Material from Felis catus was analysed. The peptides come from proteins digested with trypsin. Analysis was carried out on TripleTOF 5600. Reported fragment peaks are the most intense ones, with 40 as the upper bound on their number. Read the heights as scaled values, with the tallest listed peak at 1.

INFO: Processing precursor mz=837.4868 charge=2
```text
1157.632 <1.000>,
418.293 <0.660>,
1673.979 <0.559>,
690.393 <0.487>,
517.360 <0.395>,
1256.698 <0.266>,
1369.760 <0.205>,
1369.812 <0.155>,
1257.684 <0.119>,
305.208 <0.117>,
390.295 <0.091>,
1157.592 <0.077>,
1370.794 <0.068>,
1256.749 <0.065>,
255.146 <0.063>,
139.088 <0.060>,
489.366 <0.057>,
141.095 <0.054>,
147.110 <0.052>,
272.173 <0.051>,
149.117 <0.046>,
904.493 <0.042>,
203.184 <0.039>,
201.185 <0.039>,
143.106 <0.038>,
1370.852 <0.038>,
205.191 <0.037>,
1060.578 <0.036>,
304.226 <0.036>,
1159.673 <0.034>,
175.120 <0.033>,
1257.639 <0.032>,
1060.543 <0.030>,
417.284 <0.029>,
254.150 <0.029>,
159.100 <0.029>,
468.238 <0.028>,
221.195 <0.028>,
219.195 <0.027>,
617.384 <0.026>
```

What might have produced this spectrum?
[iTRAQ8plex]-IVPGVVDGTFLPR - strong

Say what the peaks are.
y1 175.120 | int. VPG 254.150 | y2-NH3 255.146 | y2 272.173 | a1 390.295 | b1 418.293 | a2 489.366 | b2 517.360 | y6 690.393 | y8 904.493 | y10 1060.578 | y11 1157.632 | y12 1256.698 | prec 1673.979

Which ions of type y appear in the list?
y1, y2, y6, y8, y10, y11 and y12.

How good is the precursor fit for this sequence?
The error is -13.6 ppm, given a calculated m/z of 837.4982.

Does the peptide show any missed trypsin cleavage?
None present.